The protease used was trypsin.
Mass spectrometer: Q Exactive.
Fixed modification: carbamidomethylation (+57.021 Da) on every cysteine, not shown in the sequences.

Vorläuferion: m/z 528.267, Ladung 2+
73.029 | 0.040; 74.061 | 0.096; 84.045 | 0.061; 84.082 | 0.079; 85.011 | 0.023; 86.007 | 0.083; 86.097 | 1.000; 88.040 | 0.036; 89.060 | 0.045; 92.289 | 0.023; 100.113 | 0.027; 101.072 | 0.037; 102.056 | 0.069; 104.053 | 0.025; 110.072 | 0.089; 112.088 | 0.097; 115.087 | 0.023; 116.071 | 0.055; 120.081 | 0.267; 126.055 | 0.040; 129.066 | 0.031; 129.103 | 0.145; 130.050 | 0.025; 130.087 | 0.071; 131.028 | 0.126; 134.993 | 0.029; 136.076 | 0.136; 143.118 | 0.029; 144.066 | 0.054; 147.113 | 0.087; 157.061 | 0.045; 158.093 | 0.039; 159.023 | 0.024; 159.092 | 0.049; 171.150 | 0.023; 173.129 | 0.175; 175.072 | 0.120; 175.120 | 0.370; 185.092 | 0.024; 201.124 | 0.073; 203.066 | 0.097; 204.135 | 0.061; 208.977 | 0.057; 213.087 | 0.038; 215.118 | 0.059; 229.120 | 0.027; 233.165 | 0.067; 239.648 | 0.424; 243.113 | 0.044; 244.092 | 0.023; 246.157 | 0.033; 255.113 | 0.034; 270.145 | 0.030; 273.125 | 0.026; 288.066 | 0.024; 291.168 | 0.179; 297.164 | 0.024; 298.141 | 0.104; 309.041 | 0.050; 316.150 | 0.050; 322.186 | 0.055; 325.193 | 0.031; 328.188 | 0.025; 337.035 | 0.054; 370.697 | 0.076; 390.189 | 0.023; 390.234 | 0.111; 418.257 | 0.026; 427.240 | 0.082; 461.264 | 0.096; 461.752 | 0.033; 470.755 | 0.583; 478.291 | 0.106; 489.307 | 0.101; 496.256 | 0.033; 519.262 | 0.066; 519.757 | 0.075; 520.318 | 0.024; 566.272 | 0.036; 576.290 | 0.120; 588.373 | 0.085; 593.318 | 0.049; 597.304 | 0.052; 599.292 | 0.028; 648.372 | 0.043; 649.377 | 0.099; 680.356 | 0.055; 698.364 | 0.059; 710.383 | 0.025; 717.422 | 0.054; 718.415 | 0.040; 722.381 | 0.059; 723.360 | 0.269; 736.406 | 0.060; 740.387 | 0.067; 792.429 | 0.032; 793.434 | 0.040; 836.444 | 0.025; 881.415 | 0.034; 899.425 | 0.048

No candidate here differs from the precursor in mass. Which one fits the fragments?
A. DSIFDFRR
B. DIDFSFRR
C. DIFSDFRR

Answer: A

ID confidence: 99%
Fragment assignments:
- y1, 175.12
- y3, 478.29
- y4, 593.32
- y4 2+, 297.16
- y5, 740.39
- y5 2+, 370.70
- y6 2+, 427.24
- y7 2+, 470.76
- b2, 203.07
- b3, 316.15
- b7, 881.42
- y1-NH3, 158.09
- y3-NH3, 461.26
- y4-NH3, 576.29
- y5-H2O, 722.38
- y5-NH3, 723.36
- y6-NH3, 836.44
- y7-H2O 2+, 461.75
- b3-H2O, 298.14
- a1, 88.04
- a2, 175.07
- precursor-H2O 2+, 519.26
- precursor-NH3 2+, 519.76
- int SI-CO, 173.13
- int SI, 201.12
- int FDFR, 566.27
- immonium L/I, 86.10
- immonium R-NH3, 112.09
- immonium F, 120.08